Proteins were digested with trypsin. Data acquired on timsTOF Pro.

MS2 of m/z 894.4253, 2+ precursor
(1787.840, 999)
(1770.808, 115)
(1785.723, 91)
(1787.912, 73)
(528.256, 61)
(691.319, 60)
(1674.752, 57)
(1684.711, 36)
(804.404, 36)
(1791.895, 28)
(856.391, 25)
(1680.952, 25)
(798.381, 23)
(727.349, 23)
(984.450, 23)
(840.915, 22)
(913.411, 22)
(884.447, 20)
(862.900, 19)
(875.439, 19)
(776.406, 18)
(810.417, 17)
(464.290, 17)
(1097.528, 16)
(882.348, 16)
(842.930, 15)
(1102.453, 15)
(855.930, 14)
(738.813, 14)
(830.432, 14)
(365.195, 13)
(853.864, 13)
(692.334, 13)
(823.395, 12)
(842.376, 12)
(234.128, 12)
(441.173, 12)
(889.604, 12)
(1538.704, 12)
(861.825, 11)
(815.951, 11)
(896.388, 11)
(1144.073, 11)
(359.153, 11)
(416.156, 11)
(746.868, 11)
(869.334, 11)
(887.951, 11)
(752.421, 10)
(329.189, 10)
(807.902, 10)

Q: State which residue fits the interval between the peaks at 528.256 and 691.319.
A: Spacing 163.063 -> tyrosine (Y), residue mass 163.063.

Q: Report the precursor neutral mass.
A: 1786.836 Da, found by subtracting 1.00728 from the m/z and multiplying the difference by 2.

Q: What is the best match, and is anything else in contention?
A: IHNYYIADASTNSYR [very high]

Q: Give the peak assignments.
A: y6 = 727.349, y7 = 798.381, y8 = 913.411, y9 = 984.450, y10 = 1097.528, y14 = 1674.752, b3 = 365.195, b4 = 528.256, b5 = 691.319, b6 = 804.404, b7 = 875.439, y8-NH3 = 896.388, precursor = 1787.840

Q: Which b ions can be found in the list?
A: b3, b4, b5, b6 and b7.

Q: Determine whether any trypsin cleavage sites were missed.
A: The peptide contains none.

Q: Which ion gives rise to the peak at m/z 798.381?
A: Ion: y7. m/z: 798.381. Corresponds to the last 7 residues (ASTNSYR), charge 1+.

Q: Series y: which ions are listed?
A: y6, y7, y8, y9, y10 and y14.